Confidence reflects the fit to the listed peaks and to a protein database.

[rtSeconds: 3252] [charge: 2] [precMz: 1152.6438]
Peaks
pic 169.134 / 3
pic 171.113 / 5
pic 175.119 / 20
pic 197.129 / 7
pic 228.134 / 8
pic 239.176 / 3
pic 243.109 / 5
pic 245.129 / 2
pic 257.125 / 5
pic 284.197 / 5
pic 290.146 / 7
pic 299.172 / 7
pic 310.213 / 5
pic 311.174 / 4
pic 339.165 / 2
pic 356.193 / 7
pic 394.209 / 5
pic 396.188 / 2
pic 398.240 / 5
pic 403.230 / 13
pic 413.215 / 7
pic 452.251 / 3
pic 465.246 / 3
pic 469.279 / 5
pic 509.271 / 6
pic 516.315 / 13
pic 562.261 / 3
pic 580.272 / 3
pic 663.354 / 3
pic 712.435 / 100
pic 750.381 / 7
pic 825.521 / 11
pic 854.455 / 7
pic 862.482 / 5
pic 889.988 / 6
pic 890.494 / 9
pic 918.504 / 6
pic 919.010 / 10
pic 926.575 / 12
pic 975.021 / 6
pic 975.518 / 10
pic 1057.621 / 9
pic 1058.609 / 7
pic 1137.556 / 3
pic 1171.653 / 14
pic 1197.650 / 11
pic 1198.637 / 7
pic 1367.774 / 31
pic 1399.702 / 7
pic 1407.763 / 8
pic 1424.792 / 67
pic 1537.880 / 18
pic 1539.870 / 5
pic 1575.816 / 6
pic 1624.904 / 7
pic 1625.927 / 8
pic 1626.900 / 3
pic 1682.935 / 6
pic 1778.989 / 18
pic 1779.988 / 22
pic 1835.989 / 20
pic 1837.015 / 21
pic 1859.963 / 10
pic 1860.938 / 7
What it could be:
- AVINAGPGSLGPVNMTIPVIIDR (0.99)
Formula: C102H174N28O30S
Calculated mass: 2303.2671 Da
Mass error: +2.6 ppm
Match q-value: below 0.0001
Protein: Proline--tRNA ligase (proS, A0A2T9Q895)
Protein's organism: Salmonella enterica
Neutral mass: 2303.273 Da
Fragment ions: 712.435: y6; 1424.792: y13; 1367.774: y12; 1779.988: y17 isotope; 175.119: y1; 1835.989: y18; 1778.989: y17; 1537.880: y14; 1171.653: y10; 516.315: y4; 403.230: y3; 926.575: y8; 825.521: y7; 919.010: y18++ isotope; 890.494: y17++ isotope; 1407.763: y13-NH3; 228.134: internal IN; 750.381: b9-NH3; 290.146: y2; 1624.904: y15; 356.193: internal INAG; 299.172: internal INA; 197.129: internal PV; 1575.816: b17-NH3; 918.504: y18++; 509.271: b6-NH3; 889.988: y17++; 310.213: internal IPV; 862.482: b10-H2O; 398.240: b4; 284.197: b3; 171.113: b2; 469.279: b5; 243.109: internal NAG; 311.174: internal PVN; 663.354: b8-NH3; 169.134: internal PV-CO; 452.251: b5-NH3

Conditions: Material from Salmonella enterica subsp. enterica serovar Cerro was analysed. Recorded for this sample: strain: Cerro 87; material: cell lysate pull-down; medium: LB; treatment: PT-modified DNA probe B12 pull-down. Digested with trypsin. The instrument in this experiment was Q Exactive.